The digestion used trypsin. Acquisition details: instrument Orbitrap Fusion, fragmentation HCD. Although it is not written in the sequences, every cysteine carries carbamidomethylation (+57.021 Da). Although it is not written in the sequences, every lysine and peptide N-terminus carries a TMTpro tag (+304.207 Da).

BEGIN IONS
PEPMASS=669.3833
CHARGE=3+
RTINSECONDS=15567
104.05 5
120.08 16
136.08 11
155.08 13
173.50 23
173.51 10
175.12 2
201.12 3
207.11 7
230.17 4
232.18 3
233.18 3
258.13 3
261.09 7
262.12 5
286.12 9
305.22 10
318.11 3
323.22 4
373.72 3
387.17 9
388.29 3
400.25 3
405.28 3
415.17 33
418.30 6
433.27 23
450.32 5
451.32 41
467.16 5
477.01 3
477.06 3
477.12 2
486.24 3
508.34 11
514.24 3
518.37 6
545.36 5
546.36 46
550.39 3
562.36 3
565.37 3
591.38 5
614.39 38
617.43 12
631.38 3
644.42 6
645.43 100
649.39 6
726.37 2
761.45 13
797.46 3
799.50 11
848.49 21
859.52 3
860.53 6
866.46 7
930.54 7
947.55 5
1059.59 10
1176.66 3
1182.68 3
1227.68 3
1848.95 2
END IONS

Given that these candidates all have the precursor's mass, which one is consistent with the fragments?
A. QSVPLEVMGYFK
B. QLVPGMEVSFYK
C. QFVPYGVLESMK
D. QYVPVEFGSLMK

B fits best. b and y ion matches: 3 for A, 11 for B, 2 for C and 2 for D.

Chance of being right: 0.99
Assigned peaks:
104.05,imm M
120.08,imm F
136.08,imm Y
155.08,int PG
261.09,int ME
286.12,int PGM
305.22,cleaved tag
318.11,int GME
405.28,a1
415.17,int PGME
433.27,b1
451.32,y1
514.24,int PGMEV
518.37,a2
546.36,b2
614.39,y2
617.43,a3
645.43,b3
761.45,y3
799.50,b5
848.49,y4
930.54,b6
947.55,y5
1059.59,b7
1227.68,b9-18